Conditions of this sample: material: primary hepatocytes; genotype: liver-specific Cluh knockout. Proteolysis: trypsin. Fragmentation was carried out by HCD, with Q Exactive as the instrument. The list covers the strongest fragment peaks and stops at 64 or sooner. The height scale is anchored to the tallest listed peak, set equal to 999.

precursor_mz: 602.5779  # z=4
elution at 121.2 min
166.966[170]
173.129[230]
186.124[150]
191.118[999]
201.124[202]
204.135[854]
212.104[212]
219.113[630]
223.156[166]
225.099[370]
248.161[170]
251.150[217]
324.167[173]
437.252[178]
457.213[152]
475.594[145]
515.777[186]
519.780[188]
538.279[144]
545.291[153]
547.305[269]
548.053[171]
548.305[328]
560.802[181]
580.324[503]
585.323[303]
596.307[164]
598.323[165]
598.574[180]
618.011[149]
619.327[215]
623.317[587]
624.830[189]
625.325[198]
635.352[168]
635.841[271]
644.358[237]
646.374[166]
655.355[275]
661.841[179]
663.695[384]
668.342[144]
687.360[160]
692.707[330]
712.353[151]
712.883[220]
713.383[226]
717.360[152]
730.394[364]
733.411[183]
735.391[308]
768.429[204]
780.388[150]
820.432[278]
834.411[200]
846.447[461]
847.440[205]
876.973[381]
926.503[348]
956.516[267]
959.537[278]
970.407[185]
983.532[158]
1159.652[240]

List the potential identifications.
  AFLSHVISQHQSLLGNIRSDGK | high, 99%

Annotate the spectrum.
173.129 LS-CO internal, 186.124 y2-H2O, 191.118 a2, 201.124 LS internal, 204.135 y2, 219.113 b2, 225.099 SH internal, 324.167 SHV internal, 437.252 LSHV internal, 475.594 y13+++, 519.780 y19++++, 538.279 b5-H2O, 548.053 y20++++, 548.305 y20++++ 13C, 560.802 b10++, 580.324 y11++, 598.323 precursor-NH3++++, 598.574 precursor-NH3++++ 13C, 618.011 y17+++, 624.830 b11++, 635.352 y12-H2O++, 635.841 y12-NH3++, 644.358 y12++, 655.355 b6, 663.695 y18+++, 668.342 b12++, 692.707 y19+++, 712.883 y13++, 713.383 y13++ 13C, 730.394 y20+++, 735.391 b20+++, 768.429 b7, 820.432 y15++, 846.447 y8, 876.973 y16++, 926.503 y17++, 959.537 y9, 983.532 b9, 1159.652 y11